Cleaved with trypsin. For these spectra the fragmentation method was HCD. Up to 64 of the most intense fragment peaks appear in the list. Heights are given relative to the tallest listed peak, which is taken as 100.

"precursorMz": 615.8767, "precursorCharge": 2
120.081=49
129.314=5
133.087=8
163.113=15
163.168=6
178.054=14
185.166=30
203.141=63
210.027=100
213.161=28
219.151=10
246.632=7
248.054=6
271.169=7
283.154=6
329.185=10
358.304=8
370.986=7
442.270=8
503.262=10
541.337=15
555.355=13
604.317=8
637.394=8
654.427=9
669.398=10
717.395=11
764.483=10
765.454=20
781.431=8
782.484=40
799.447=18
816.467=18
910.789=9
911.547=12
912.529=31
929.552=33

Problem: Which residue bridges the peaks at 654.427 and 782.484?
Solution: With a residue mass of 128.059, glutamine (Q) matches the gap of 128.057.

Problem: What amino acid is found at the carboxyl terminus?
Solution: Alanine [A].

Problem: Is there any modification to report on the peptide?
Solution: No modification to report.

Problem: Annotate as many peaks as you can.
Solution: 203.141: y2; 213.161: b2; 541.337: b5; 654.427: b6; 782.484: b7; 929.552: b8; 637.394: b6-NH3; 765.454: b7-NH3; 911.547: b8-H2O; 912.529: b8-NH3; 185.166: a2; 329.185: LTN internal; 442.270: LLTN internal; 503.262: NLQF internal; 120.081: immonium F

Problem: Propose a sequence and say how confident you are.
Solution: VLLTNLQFVLA
Confidence: near certain, 99%

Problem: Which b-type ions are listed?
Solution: b2, b5, b6, b7 and b8.

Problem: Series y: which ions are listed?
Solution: y2.

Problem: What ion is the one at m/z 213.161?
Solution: Peak at m/z 213.161, assigned b2: the first 2 residues (VL), charge 1+.

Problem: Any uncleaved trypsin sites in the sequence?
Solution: No missed cleavages.